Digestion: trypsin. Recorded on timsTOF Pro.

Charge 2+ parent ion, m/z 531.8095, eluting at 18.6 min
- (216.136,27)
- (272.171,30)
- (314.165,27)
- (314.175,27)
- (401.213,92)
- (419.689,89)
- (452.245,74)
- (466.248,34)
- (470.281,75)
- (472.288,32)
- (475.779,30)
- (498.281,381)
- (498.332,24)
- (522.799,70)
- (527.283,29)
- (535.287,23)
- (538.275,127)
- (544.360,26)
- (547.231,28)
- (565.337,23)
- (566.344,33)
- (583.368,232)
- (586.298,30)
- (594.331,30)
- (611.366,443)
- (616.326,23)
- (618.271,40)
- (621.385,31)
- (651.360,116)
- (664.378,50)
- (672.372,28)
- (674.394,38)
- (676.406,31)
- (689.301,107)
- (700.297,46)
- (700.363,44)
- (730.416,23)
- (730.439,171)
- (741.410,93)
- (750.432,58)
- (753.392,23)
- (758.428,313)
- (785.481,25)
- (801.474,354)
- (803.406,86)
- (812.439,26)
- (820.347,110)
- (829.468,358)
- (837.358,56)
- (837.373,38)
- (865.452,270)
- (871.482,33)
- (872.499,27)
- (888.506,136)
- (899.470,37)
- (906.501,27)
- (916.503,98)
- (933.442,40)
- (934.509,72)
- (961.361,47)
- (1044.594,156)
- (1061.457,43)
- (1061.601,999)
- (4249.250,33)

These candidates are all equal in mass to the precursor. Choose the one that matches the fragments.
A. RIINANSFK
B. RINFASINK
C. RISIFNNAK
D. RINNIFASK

D, namely RINNIFASK. Matched b and y fragment ions: 2 for A, 2 for B, 2 for C and 8 for D.

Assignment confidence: 99%
Matched peaks:
y2-H2O+ 216.14
y4+ 452.25
a4+ 470.28
b4+ 498.28
precursor-H2O++ 522.80
y5+ 565.34
a5+ 583.37
b5-NH3+ 594.33
b5+ 611.37
a6+ 730.44
b6-NH3+ 741.41
b6+ 758.43
a7+ 801.47
b7-NH3+ 812.44
b7+ 829.47
y8-H2O+ 888.51
b8-NH3+ 899.47
y8+ 906.50
b8+ 916.50